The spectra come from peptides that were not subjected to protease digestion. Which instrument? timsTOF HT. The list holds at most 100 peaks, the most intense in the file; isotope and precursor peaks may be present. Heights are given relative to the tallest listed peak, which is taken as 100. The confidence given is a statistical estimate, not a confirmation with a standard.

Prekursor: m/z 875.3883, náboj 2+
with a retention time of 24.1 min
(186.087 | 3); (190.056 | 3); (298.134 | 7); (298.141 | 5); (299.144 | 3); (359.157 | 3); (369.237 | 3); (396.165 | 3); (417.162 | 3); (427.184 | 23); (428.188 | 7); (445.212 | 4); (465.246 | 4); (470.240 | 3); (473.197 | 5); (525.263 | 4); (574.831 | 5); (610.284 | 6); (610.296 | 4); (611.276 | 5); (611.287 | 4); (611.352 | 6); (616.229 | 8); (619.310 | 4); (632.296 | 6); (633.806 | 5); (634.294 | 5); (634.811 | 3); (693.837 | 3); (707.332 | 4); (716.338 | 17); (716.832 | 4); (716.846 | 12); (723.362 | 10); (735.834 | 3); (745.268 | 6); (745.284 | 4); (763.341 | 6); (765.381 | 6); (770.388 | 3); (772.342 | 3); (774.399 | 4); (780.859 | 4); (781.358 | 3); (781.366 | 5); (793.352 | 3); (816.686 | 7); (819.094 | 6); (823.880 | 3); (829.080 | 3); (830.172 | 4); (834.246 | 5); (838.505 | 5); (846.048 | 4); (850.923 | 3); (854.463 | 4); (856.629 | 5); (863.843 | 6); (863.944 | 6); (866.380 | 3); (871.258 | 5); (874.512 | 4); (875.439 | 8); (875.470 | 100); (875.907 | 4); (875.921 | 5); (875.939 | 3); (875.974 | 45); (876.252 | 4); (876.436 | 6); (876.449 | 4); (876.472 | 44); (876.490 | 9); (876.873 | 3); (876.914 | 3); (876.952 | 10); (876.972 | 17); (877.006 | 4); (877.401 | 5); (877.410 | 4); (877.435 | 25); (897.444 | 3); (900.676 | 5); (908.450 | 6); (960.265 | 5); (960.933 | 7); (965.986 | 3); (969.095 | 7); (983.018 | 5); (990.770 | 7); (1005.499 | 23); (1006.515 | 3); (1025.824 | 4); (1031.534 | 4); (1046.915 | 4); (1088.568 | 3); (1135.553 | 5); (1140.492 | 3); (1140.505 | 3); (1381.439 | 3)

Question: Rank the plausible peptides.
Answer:
1. (+42.01)-M(+15.99)EPAEEPGQISKDNF, firm, 99%

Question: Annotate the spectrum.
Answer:
ion	m/z
y5	610.284
y6	723.362
y8	908.450
y9	1005.499
y11²⁺	632.296
y13²⁺	716.338
y14²⁺	780.859
b1	190.056
b5	616.229
b6	745.268
b10	1140.492
b13²⁺	735.834
y13-H2O²⁺	707.332
y14-NH3²⁺	772.342
p-H2O²⁺	866.380
internal EPA	298.141
internal EPAE	427.184
internal PGQISK	611.352
internal EPAE isotope	428.188
y5 isotope	611.287
y14²⁺ isotope	781.358
y14²⁺ isotope	781.366

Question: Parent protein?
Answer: Protein phosphatase 1 regulatory subunit 3A (Ppp1r3a, Q99MR9), residues 1 to 15.

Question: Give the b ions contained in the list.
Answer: b1, b5, b6, b10 and b13.